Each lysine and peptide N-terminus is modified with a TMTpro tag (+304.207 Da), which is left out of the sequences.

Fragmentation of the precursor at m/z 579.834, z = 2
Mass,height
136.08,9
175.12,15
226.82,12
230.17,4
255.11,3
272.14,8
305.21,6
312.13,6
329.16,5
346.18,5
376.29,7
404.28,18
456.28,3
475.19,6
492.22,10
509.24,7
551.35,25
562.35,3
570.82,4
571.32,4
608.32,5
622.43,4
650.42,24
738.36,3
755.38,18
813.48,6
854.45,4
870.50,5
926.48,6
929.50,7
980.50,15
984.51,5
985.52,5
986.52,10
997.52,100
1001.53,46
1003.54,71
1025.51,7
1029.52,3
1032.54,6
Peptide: VFVYGNR
Certainty: 0.99
PTMs: only the fixed ones | Molecular formula: C48[13C]7H84N12[15N]2O13 | Explained intensity: 37% | Bonds covered: 6 of 6 | Observed mass: 1157.653 Da | Residues the ladder does not order: none
Ion assignments:
m/z 136.08: imm Y
m/z 175.12: y1
m/z 272.14: y2-NH3
m/z 305.21: cleaved tag
m/z 329.16: y3-NH3
m/z 346.18: y3
m/z 376.29: a1
m/z 404.28: b1
m/z 492.22: y4-NH3
m/z 509.24: y4
m/z 551.35: b2
m/z 570.82: parent-H2O^2
m/z 571.32: parent-NH3^2
m/z 608.32: y5
m/z 622.43: a3
m/z 650.42: b3
m/z 738.36: y6-NH3
m/z 755.38: y6
m/z 813.48: b4
m/z 870.50: b5

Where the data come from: The peptides come from proteins digested with trypsin. The experiment used Orbitrap Fusion Lumos as its mass spectrometer.